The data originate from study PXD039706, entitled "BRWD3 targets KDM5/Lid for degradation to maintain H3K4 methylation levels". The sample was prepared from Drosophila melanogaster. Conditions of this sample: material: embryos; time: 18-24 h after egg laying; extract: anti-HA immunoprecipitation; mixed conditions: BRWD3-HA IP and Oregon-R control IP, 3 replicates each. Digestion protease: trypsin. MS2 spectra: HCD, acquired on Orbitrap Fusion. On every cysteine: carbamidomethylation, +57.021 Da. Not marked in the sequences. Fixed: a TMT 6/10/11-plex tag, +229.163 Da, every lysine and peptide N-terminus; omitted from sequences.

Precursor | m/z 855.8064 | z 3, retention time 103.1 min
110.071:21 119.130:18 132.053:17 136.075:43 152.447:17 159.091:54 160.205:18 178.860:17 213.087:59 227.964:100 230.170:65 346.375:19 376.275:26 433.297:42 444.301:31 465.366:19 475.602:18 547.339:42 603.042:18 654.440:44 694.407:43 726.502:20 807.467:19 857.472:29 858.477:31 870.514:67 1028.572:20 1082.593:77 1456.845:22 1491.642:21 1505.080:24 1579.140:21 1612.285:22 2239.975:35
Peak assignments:
376.28 → y1 +K
433.30 → y2 +G
547.34 → y3 +N
694.41 → y4 +F
857.47 → y5 +Y
444.30 → b2 +LT
654.44 → b4 +PI
870.51 → b6 +TD
1082.59 → b8 +PD
213.09 → internal DP
136.08 → immonium Y
159.09 → immonium W
230.17 → whole tag
858.48 → y5 isotope
Best candidate: LTPITDPDLVVEWYFNGK
Probability: 99%
Molecular formula: C116[13C]8H187N23[15N]2O33 | Mass error: +1.6 ppm | Explained intensity: 57% | Bond coverage: 9 of 17 | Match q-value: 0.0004 | From protein: Titin (sls, Q9I7U4) | Species: Drosophila melanogaster | Precursor neutral mass: 2564.397 Da | Order taken from the database: L1-T2, P3-I4, T5-D6, P7-D8, L9-W13